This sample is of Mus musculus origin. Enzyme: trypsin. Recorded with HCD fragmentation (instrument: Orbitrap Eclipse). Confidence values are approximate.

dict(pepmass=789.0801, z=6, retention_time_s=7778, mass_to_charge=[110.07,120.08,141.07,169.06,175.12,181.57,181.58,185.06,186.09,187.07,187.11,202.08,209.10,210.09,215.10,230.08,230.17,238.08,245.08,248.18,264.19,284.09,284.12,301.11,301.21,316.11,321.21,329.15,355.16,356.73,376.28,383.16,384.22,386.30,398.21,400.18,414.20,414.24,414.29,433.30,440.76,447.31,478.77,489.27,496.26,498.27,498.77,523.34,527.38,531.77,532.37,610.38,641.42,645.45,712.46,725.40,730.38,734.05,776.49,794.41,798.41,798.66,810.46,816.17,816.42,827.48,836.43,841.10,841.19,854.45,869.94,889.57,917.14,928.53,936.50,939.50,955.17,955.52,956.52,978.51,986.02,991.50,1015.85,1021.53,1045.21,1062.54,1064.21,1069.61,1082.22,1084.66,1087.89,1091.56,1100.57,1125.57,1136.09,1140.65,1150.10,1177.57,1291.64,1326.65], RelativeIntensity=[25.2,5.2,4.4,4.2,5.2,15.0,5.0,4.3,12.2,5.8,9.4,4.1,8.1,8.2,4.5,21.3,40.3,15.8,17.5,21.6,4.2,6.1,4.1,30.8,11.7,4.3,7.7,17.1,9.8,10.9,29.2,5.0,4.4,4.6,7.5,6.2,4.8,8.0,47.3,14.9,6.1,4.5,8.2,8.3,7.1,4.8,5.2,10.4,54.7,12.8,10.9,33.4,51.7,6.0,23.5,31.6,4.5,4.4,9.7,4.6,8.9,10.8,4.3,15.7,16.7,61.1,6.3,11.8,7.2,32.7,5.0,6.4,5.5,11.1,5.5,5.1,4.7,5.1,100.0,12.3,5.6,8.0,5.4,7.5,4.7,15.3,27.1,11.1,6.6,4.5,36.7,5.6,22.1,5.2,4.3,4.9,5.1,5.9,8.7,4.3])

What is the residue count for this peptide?
Length: 37 residues.

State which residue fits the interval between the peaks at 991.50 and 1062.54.
For a gap of 71.04, the match is alanine (A), with residue mass 71.04.

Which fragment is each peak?
110.07 H immonium, 120.08 F immonium, 186.09 internal-NA, 187.07 internal-AD, 187.11 internal-DV-CO, 202.08 internal-ND-CO, 209.10 internal-AH, 215.10 internal-DV, 230.08 internal-ND, 230.17 cleaved tag, 245.08 internal-DE, 301.11 internal-NAD, 301.21 b(1), 316.11 internal-ADE, 329.15 internal-NDV, 376.28 y(1), 386.30 a(2), 400.18 internal-ANDV, 414.20 internal-INAD, 414.29 b(2), 496.26 y(6)++, 523.34 y(2), 527.38 b(3), 531.77 y(7)++, 610.38 y(3), 641.42 b(4), 712.46 b(5), 725.40 y(4), 810.46 b(6)-NH3, 827.48 b(6), 836.43 y(5)-H2O, 841.10 y(17)+++, 854.45 y(5), 917.14 y(19)+++, 928.53 a(7), 939.50 b(7)-NH3, 956.52 b(7), 978.51 y(21)+++, 986.02 y(13)++, 991.50 y(6), 1021.53 y(22)+++, 1045.21 y(23)+++, 1062.54 y(7), 1064.21 y(24)+++, 1069.61 b(8), 1087.89 y(25)+++, 1140.65 b(9), 1177.57 y(8)

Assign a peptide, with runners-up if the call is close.
[TMT6plex]-ALINADELANDVAGAEALLDRHQEHK[TMT6plex]GEIDAHEDSFK[TMT6plex]
ID confidence: 99%

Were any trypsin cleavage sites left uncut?
Yes, 2; the enzyme did not cut after R21 and K26.

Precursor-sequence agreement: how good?
Compared with the calculated m/z (789.0798), the error amounts to +0.4 ppm.

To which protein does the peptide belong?
Spectrin alpha chain, non-erythrocytic 1 (Sptan1, P16546), residues 382 to 418.

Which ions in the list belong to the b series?
b1, b2, b3, b4, b5, b6, b7, b8 and b9.